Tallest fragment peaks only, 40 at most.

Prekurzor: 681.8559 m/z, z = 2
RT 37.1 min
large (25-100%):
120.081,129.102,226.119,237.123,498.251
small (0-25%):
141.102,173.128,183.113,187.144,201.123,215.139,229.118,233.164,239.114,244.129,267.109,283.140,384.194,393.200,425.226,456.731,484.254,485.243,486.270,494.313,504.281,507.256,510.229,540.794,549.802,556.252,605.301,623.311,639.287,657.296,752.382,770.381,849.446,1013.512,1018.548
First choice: LDKFAAEHTIFA (moderate, 75%)
Observed mass: 1361.697 Da
Fragment assignments: [(237.123, "y2"), (229.118, "b2"), (504.281, "b4"), (456.731, "b8^2+"), (1013.512, "b9"), (507.256, "b9^2+"), (770.381, "y7-18"), (486.270, "b4-18"), (498.251, "b9-18^2+"), (201.123, "a2"), (187.144, "internal TI-28"), (215.139, "internal TI"), (239.114, "internal HT"), (244.129, "internal DK"), (267.109, "internal EH"), (120.081, "imm(F)")]

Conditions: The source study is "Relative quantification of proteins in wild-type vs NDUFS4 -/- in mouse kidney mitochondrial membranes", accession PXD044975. Sample: Mus musculus. Sample details: material: kidney mitochondrial membranes; genotype: wild type; health: healthy; time: age 4-5 weeks. The digestion used trypsin. Instrument: Q Exactive HF (fragmentation by HCD).